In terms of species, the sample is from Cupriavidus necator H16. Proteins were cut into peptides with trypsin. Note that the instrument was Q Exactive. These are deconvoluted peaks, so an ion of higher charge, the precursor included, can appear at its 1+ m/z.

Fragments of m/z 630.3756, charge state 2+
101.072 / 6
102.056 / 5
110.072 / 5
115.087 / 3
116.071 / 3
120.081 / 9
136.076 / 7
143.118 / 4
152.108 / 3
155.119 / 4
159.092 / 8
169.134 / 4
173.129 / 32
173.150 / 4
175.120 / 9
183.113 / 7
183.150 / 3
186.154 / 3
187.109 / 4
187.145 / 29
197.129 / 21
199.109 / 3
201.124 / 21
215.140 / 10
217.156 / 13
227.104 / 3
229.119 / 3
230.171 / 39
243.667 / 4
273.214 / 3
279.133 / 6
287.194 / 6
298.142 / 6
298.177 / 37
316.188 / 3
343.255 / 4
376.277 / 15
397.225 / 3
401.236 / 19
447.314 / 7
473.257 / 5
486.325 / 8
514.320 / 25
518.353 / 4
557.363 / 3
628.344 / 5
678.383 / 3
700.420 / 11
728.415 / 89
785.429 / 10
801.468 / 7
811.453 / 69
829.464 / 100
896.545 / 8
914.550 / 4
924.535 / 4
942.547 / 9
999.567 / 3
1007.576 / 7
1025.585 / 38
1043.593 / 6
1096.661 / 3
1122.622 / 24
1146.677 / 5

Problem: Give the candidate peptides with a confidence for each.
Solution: [TMT6plex]-GNIDVTLTVV
Assignment confidence: confident

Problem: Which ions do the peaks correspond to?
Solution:
- 173.129: int(VT-CO)
- 183.113: int(VT-H2O)
- 187.145: int(TL-CO)
- 197.129: int(TL-H2O)
- 201.124: int(VT)
- 215.140: int(TL)
- 217.156: y(2)
- 229.119: int(ID)
- 230.171: tag ion
- 287.194: b(1)
- 298.177: int(TLT-H2O)
- 316.188: int(TLT)
- 401.236: b(2)
- 486.325: a(3)
- 514.320: b(3)
- 700.420: a(5)
- 728.415: b(5)
- 801.468: a(6)
- 811.453: b(6)-H2O
- 829.464: b(6)
- 914.550: a(7)
- 924.535: b(7)-H2O
- 942.547: b(7)
- 1025.585: b(8)-H2O
- 1043.593: b(8)

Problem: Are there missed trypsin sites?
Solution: There are none.

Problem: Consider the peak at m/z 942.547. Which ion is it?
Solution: The identity of the m/z 942.547 peak is b(7): the first 7 residues (GNIDVTL), charge 1+.